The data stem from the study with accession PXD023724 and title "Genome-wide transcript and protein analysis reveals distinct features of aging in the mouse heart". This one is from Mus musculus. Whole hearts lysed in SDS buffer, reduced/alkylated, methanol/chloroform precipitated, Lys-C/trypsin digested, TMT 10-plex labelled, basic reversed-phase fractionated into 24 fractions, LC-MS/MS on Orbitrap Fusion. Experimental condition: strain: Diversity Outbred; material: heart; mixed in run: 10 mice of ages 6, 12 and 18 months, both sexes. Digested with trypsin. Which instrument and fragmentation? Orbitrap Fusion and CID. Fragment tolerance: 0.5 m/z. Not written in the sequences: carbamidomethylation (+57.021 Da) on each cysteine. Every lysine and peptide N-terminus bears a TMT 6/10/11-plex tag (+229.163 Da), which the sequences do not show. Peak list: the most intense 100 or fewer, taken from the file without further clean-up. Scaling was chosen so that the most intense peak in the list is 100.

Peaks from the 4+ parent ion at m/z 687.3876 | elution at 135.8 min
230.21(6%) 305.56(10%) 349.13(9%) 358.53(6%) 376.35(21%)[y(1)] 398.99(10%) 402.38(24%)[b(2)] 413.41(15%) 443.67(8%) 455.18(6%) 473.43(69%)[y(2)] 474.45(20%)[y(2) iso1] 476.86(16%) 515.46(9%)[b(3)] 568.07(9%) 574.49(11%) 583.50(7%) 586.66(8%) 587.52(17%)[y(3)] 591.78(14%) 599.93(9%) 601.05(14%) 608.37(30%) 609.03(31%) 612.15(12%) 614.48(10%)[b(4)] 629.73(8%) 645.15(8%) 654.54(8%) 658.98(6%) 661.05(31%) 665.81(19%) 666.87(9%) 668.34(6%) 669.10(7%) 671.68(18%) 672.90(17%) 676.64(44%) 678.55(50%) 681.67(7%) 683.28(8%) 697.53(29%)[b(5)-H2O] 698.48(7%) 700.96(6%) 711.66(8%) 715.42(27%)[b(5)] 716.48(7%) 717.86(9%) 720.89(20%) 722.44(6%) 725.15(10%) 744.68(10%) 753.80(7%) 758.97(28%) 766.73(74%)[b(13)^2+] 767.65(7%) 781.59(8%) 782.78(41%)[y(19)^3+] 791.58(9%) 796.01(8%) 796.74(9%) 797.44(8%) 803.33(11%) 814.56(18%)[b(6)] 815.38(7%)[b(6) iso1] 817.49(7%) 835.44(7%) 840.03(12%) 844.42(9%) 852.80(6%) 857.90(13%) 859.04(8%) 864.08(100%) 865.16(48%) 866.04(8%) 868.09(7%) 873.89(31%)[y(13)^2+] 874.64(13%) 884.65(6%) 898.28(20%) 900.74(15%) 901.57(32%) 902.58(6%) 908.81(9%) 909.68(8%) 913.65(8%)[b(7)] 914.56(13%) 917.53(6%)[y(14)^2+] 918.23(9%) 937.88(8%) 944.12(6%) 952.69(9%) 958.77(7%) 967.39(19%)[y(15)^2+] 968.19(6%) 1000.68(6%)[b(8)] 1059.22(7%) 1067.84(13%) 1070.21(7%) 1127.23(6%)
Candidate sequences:
* GDIVTVVSPALLDRETLENPK + a sodium ion in place of a proton (+21.982 Da) (site open)	high
Neutral mass: 2745.521 Da